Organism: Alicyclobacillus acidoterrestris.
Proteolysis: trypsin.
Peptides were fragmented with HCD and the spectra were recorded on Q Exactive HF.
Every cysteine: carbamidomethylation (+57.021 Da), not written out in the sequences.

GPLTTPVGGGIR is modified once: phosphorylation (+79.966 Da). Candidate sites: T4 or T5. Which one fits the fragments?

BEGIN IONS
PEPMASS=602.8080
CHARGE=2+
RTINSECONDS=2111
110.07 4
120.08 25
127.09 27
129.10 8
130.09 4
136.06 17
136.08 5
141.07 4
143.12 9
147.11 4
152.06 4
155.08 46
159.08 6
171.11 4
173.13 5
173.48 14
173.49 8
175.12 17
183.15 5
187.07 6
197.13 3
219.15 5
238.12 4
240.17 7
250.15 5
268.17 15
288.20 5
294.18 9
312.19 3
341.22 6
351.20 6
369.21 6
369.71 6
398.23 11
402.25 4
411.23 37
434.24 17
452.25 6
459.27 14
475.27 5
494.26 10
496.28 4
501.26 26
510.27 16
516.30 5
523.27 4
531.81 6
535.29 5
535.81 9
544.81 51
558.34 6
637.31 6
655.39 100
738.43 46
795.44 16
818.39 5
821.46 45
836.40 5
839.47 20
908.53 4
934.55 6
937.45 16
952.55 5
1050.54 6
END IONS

Fits T5, not T4: b4 at 369.21 and y8 at 836.40. Answer: T5 (GPLTT[+79.9663]PVGGGIR).

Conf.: 0.99
Marked peaks:
y1 175.12
y2 288.20
y4 402.25
y5 459.27
y6 558.34
y7 655.39
y8 836.40
y9 937.45
y10 1050.54
b2 155.08
b3 268.17
b4 369.21
y8-H3PO4 738.43
y8-H2O 818.39
y8-H3PO4^2+ 369.71
y9-H3PO4 839.47
y10-H3PO4 952.55
b3-H2O 250.15
b4-H2O 351.20
b5-H3PO4 452.25
a2 127.09
a3 240.17
a4 341.22
GI-CO internal 143.12
GI internal 171.11
PV internal 197.13
PLT-H2O internal 294.18
PLT internal 312.19